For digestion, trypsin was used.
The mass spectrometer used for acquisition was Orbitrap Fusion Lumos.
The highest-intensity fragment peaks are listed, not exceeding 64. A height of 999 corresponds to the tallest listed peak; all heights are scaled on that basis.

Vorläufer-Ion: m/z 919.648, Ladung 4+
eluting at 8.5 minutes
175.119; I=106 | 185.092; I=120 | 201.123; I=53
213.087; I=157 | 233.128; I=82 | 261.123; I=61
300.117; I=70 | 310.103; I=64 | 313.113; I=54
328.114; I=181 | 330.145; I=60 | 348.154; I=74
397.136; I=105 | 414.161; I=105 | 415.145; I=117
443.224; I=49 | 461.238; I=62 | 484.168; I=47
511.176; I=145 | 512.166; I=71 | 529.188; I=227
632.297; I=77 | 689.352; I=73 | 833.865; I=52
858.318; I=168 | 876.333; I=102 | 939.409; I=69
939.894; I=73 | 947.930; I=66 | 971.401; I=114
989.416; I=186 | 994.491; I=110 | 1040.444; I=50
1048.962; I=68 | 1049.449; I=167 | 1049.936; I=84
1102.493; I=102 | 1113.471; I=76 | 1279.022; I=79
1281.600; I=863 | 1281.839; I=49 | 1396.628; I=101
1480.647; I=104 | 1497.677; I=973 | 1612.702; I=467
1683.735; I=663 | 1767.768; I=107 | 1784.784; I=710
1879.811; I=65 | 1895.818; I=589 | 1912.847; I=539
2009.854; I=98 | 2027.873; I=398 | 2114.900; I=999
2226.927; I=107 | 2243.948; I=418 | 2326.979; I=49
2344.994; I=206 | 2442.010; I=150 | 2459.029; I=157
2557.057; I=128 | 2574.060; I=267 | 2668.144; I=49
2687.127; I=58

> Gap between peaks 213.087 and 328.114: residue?
The gap comes to 115.027. The residue that fits is aspartate (D), residue mass 115.027.

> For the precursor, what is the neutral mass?
By the relation M = (m/z − 1.00728) × 4, M is 3674.563 Da.

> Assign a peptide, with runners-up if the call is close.
  DPDSNPYSLLDNTESDQTADTDASESHHSTNRR, 99%

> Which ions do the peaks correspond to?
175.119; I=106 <y1> | 185.092; I=120 <a2> | 201.123; I=53 <internal SL>
213.087; I=157 <b2> | 233.128; I=82 <internal PY-CO> | 261.123; I=61 <internal PY>
300.117; I=70 <a3> | 310.103; I=64 <b3-H2O> | 313.113; I=54 <?>
328.114; I=181 <b3> | 330.145; I=60 <internal PYS-H2O> | 348.154; I=74 <internal PYS>
397.136; I=105 <b4-H2O> | 414.161; I=105 <internal PDSN> | 415.145; I=117 <b4>
443.224; I=49 <?> | 461.238; I=62 <internal PYSL> | 484.168; I=47 <?>
511.176; I=145 <b5-H2O> | 512.166; I=71 <b5-NH3> | 529.188; I=227 <b5>
632.297; I=77 <y11-H2O 2+> | 689.352; I=73 <internal PYSLLD> | 833.865; I=52 <y15-NH3 2+>
858.318; I=168 <b8-H2O> | 876.333; I=102 <b8> | 939.409; I=69 <?>
939.894; I=73 <?> | 947.930; I=66 <?> | 971.401; I=114 <b9-H2O>
989.416; I=186 <b9> | 994.491; I=110 <y8> | 1040.444; I=50 <?>
1048.962; I=68 <?> | 1049.449; I=167 <y19-NH3 2+> | 1049.936; I=84 <?>
1102.493; I=102 <b10> | 1113.471; I=76 <y20-H2O 2+> | 1279.022; I=79 <y23-NH3 2+>
1281.600; I=863 <y11> | 1281.839; I=49 <?> | 1396.628; I=101 <y12>
1480.647; I=104 <y13-NH3> | 1497.677; I=973 <y13> | 1612.702; I=467 <y14>
1683.735; I=663 <y15> | 1767.768; I=107 <y16-NH3> | 1784.784; I=710 <y16>
1879.811; I=65 <?> | 1895.818; I=589 <y17-NH3> | 1912.847; I=539 <y17>
2009.854; I=98 <y18-H2O> | 2027.873; I=398 <y18> | 2114.900; I=999 <y19>
2226.927; I=107 <y20-NH3> | 2243.948; I=418 <y20> | 2326.979; I=49 <y21-H2O>
2344.994; I=206 <y21> | 2442.010; I=150 <y22-NH3> | 2459.029; I=157 <y22>
2557.057; I=128 <y23-NH3> | 2574.060; I=267 <y23> | 2668.144; I=49 <?>
2687.127; I=58 <y24>

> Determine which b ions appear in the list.
b2, b3, b4, b5, b8, b9 and b10.

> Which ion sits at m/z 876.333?
The ion observed at m/z 876.333 is b8. It represents the first 8 residues (DPDSNPYS), charge 1+.

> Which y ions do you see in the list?
y1, y8, y11, y12, y13, y14, y15, y16, y17, y18, y19, y20, y21, y22, y23 and y24.